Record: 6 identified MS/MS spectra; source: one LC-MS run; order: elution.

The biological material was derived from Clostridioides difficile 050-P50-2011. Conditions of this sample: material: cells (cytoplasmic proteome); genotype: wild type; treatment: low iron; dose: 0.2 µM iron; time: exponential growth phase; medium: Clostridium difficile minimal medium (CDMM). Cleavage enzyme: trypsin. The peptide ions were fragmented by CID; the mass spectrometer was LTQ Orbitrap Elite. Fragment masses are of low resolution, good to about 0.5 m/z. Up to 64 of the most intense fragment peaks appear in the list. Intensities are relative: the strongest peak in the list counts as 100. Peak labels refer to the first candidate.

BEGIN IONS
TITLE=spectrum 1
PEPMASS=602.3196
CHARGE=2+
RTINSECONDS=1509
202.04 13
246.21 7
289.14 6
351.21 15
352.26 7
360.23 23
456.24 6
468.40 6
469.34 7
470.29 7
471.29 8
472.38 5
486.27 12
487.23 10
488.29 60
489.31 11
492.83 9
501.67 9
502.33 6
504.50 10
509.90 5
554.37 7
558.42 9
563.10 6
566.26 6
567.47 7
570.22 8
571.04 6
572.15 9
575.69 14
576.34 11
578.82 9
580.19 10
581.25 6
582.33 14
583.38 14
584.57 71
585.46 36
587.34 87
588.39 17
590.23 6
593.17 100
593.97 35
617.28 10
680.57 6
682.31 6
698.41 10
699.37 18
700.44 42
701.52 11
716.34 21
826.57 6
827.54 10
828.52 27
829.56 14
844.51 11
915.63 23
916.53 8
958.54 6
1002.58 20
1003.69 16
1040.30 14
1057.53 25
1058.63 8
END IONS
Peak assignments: 593.17: precursor-H2O(2+), 587.34: y5, 488.29: y4, 700.44: y6, 828.52: y7, 1057.53: b10, 360.23: y3, 915.63: y8, 716.34: b7, 1002.58: y9, 699.37: b7-NH3, 588.39: y5 13C, 1003.69: y9 13C, 829.56: y7 13C, 202.04: b2, 486.27: b5-H2O, 701.52: y6 13C, 489.31: y4 13C, 844.51: b8, 698.41: b7-H2O, 617.28: b6, 471.29: y4-NH3, 1058.63: b10 13C, 916.53: y8 13C, 246.21: y2, 958.54: b9, 289.14: b3
Assignment: SNSSQIVQNVK
Posterior probability: 0.99

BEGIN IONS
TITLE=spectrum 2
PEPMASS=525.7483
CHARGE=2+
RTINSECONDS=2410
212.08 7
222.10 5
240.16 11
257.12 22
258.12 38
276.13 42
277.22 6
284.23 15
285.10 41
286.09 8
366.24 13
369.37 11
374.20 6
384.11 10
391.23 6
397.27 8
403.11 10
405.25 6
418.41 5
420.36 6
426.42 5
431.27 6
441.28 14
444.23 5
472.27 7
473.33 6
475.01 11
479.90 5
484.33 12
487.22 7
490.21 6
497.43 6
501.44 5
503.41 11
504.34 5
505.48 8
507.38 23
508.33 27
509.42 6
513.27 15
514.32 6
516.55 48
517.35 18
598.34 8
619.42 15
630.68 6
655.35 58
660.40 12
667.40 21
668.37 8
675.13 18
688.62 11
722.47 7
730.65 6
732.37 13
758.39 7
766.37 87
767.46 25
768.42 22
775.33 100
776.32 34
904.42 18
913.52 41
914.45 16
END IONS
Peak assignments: 775.33: b6, 766.37: y6, 516.55: precursor-H2O(2+), 276.13: y2, 913.52: y7, 285.10: b2, 258.12: y2-H2O, 776.32: b6 13C, 767.46: y6 13C, 257.12: a2, 667.40: y5, 904.42: b7, 914.45: y7 13C, 513.27: b4-H2O, 366.24: b3-H2O, 660.40: b5, 384.11: b3, 668.37: y5 13C, 514.32: b4-H2O 13C, 391.23: y3, 374.20: y3-NH3
Assignment: HFVFEDEK
Posterior probability: 0.99

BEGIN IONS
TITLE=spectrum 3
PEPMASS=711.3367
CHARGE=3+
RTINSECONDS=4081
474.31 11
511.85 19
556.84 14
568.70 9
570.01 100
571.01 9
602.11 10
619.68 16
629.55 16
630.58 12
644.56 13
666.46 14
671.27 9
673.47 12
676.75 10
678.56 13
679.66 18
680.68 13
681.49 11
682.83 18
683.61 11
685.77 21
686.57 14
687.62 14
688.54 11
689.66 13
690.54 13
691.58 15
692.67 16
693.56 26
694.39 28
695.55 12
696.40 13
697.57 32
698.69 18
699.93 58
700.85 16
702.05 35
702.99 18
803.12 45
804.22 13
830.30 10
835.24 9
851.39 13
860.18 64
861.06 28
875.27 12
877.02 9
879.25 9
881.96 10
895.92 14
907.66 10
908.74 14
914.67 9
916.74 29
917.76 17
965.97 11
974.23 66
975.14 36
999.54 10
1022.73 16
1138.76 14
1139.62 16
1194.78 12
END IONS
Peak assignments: 974.23: y16(2+), 860.18: y14(2+), 803.12: y13(2+), 916.74: y15(2+), 685.77: y11(2+), 629.55: y10(2+), 676.75: b12(2+) or y11-H2O(2+)
Assignment: ANDLNSFLAYDKM[Oxidation]ELSER
Posterior probability: 0.99

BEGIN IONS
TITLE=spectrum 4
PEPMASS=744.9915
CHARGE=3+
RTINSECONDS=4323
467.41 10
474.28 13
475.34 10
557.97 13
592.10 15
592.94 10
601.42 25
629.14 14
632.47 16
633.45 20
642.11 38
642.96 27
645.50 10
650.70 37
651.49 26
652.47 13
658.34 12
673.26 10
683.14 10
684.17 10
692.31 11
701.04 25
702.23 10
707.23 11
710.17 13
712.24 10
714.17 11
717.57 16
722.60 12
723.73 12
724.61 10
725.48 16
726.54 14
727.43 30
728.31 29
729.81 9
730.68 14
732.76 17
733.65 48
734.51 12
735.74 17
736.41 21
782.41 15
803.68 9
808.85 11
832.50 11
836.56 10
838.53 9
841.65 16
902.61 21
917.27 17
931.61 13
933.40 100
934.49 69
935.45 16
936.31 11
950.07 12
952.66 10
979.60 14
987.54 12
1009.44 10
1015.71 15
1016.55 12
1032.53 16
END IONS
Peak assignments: 933.40: y7, 934.49: y7 13C, 650.70: b11(2+), 601.42: b10(2+), 632.47: y5, 1032.53: y8, 782.41: b6, 979.60: b16(2+), 557.97: b9(2+)
Assignment: DM[Oxidation]KDFEAM[Oxidation]NSVWDAWVEK
Posterior probability: 0.90

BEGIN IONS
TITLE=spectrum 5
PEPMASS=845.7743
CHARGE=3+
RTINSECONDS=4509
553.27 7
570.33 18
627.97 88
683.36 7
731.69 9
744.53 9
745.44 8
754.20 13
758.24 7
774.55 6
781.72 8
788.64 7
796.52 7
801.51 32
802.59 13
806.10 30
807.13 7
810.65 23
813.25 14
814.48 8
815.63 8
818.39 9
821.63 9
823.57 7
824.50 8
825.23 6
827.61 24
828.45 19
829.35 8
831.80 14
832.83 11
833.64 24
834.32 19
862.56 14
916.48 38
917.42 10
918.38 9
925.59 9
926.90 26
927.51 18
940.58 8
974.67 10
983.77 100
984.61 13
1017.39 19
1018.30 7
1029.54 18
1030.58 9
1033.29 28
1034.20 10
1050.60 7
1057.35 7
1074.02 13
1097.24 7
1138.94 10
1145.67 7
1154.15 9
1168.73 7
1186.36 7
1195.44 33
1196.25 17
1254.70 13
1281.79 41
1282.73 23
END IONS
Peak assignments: 983.77: y17(2+) or b18(2+), 627.97: y11(2+), 1281.79: b11, 916.48: y8, 1195.44: b21(2+), 801.51: y7, 806.10: y14(2+), 1033.29: y18(2+), 926.90: y16(2+), 810.65: b14(2+), 1282.73: b11 13C, 1029.54: y9, 570.33: y4 or b5, 862.56: y15(2+), 802.59: y7 13C, 754.20: b13(2+), 1254.70: y11, 974.67: b18-H2O(2+) or y17-H2O(2+), 917.42: y8 13C, 1138.94: b20(2+), 1154.15: y20(2+), 744.53: y6, 925.59: b8, 1030.58: y9 13C, 1057.35: b19(2+), 1168.73: b10, 1097.24: y19(2+), 683.36: b6
Assignment: DLNQVIEIKDLPQIDGSSM[Oxidation]YLK
Posterior probability: 0.99

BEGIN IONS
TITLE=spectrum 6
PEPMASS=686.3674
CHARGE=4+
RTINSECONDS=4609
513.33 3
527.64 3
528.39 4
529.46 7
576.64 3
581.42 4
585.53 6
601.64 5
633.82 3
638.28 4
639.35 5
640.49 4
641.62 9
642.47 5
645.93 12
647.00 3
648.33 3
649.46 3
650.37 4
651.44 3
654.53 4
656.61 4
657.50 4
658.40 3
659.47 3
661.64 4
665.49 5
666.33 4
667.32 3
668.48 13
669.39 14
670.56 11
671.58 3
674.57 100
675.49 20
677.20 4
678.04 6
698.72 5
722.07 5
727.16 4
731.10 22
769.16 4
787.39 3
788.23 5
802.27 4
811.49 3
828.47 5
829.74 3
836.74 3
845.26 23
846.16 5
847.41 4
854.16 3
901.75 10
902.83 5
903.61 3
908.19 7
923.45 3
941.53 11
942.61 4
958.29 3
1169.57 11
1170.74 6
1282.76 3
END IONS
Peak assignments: 674.57: y12(2+), 845.26: y15(2+), 731.10: y13(2+), 645.93: y11(2+), 941.53: b10, 1169.57: b12, 901.75: y16(2+), 641.62: b13(2+), 1170.74: b12 13C, 828.47: b9, 942.61: b10 13C, 648.33: y6, 1282.76: b13, 513.33: b6
Assignment: ALGIGTDAEIIDLLGEDERLSATLEK
Posterior probability: 0.90